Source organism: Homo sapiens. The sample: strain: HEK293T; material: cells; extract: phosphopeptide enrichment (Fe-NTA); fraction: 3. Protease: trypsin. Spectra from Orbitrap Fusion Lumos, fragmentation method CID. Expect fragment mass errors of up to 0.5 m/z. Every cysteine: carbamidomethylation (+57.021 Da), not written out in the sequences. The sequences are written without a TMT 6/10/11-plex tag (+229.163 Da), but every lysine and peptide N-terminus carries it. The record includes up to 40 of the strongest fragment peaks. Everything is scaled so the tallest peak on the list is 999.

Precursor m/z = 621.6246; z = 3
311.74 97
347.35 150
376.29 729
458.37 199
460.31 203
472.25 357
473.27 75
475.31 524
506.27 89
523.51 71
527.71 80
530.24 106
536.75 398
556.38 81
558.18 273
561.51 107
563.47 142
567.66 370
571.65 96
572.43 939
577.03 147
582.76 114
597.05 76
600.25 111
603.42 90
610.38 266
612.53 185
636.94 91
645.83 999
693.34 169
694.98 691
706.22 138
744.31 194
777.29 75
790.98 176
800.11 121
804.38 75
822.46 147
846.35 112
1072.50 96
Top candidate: ESMEAS[Phospho]PEAM[Oxidation]VK (very strong)
PTMs: phosphorylation on S6 and oxidation on M10
Formula: C69[13C]8H130N15[15N]2O29PS2
Theoretical neutral mass: 1861.8608 Da
Intensity explained: 68%
Protein match: MAP7 domain-containing protein 3 (MAP7D3, Q8IWC1)
Residues: 436-447
Stretches of unproven order: E1-E4
Assignments: 376.29 is y1, 475.31 is y2, 311.74 is y3^2, 693.34 is y4, 347.35 is y4^2, 822.46 is y5, 460.31 is y6^2, 706.22 is b4, 777.29 is b5, 694.98 is b10^2, 458.37 is y2-17, 804.38 is y5-18, 530.24 is y8-98^2, 846.35 is b6-98, 472.25 is b7-98^2, 1072.50 is b8-98, 536.75 is b8-98^2, 572.43 is b9-98^2, 645.83 is b10-98^2